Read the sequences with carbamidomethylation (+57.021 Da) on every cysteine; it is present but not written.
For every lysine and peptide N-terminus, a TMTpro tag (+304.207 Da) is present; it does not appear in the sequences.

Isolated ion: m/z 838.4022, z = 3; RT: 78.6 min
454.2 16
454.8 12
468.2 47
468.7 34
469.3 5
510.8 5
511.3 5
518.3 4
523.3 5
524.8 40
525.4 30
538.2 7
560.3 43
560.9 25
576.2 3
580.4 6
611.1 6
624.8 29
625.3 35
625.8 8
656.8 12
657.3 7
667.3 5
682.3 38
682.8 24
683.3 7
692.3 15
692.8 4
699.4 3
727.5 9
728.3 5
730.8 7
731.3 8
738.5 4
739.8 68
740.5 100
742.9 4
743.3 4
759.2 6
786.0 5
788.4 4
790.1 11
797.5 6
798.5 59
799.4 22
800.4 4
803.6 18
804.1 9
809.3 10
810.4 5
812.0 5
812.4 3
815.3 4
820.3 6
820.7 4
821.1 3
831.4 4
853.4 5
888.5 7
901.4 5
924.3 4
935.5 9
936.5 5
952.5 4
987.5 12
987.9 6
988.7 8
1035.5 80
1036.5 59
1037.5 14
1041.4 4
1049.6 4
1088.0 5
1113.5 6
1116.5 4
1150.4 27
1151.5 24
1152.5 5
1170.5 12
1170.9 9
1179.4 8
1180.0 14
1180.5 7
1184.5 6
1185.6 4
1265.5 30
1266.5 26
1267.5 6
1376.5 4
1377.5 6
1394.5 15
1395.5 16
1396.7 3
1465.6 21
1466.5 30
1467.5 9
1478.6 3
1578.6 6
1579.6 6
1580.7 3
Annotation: 468.2 is b5^2; 518.3 is y9^2; 524.8 is b6^2; 538.2 is y4; 560.3 is b7^2; 580.4 is b2; 625.3 is b8^2; 667.3 is y5; 682.3 is b9^2; 699.4 is a3; 727.5 is b3; 728.3 is b3 M+1; 739.8 is b10^2; 788.4 is b11^2; 790.1 is y14^2; 798.5 is b4; 799.4 is b4 M+1; 809.3 is y7; 810.4 is y7 M+1; 888.5 is b13^2; 935.5 is b5; 936.5 is b5 M+1; 1035.5 is y9; 1036.5 is y9 M+1; 1150.4 is y10; 1151.5 is y10 M+1; 1170.5 is b18^2; 1265.5 is y11; 1266.5 is y11 M+1; 1376.5 is y12-18; 1377.5 is y12-17; 1394.5 is y12; 1395.5 is y12 M+1; 1465.6 is y13; 1478.6 is b10; 1578.6 is y14; 1579.6 is y14 M+1
Possible sequences:
- QFFAHLAEDDPEAAETFDR (99%)
PTMs: only the fixed ones
Molecular formula: C106[13C]7H162N26[15N]2O37
Calculated mass: 2512.1831 Da
Error: +0.7 ppm
From protein: O-methyltransferase (KY5_6672c, A0A291QIR9)
Precursor neutral mass: 2512.185 Da
Order not fixed by the main ion series: Q1-F2, T16-D18

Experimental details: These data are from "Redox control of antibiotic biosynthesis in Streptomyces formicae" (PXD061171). The sample under study is from Streptomyces formicae. The sample: material: whole-cell biomass; medium: SFM agar; time: 5 days growth. Enzyme: trypsin. Run on Orbitrap Eclipse, fragmented with CID. Fragment tolerance: 0.5 m/z.